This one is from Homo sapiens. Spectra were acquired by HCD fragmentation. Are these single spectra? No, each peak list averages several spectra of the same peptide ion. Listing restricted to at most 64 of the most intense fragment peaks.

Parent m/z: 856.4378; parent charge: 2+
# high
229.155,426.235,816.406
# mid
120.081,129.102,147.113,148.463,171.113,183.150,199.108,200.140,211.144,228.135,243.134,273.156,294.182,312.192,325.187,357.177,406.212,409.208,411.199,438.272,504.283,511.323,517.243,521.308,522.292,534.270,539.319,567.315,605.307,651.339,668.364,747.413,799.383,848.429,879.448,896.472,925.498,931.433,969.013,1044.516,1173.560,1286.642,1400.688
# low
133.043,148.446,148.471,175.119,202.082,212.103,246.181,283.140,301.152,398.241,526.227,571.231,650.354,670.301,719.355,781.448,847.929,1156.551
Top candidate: TPLNLEIDPNAQC(cam)VK (99%)
Mods: carbamidomethylation on C13
Calculated mass: 1710.8611 Da
Share of listed intensity explained: 90%
Backbone bonds with an ion: 13 of 14
Order not shown by the fragments: T1-P2
Peak labels:
  129.10 y1-H2O
  133.04 imm(C(cam))
  147.11 y1
  171.11 a2
  183.15 internal PL-CO
  199.11 b2
  200.14 internal LN-CO
  211.14 internal PL
  212.10 internal PN
  228.14 internal LN
  229.16 y2-NH3
  243.13 internal LE
  246.18 y2
  283.14 internal PNA
  294.18 b3-H2O
  312.19 b3
  325.19 internal PLN
  357.18 internal NLE
  398.24 a4
  406.21 y3
  409.21 b4-NH3
  411.20 internal PNAQ
  426.24 b4
  438.27 internal PLNL
  511.32 a5
  517.24 y4-NH3
  521.31 b5-H2O
  522.29 b5-NH3
  534.27 y4
  539.32 b5
  567.32 internal PLNLE
  571.23 internal PNAQC(cam)
  605.31 y5
  650.35 b6-H2O
  651.34 b6-NH3
  668.36 b6
  670.30 internal PNAQC(cam)V
  719.36 y6
  781.45 b7
  799.38 y7-NH3
  816.41 y7
  847.93 precursor-NH3++
  848.43 precursor-NH3++ isotope
  879.45 b8-NH3
  896.47 b8
  931.43 y8
  1044.52 y9
  1173.56 y10
  1286.64 y11
  1400.69 y12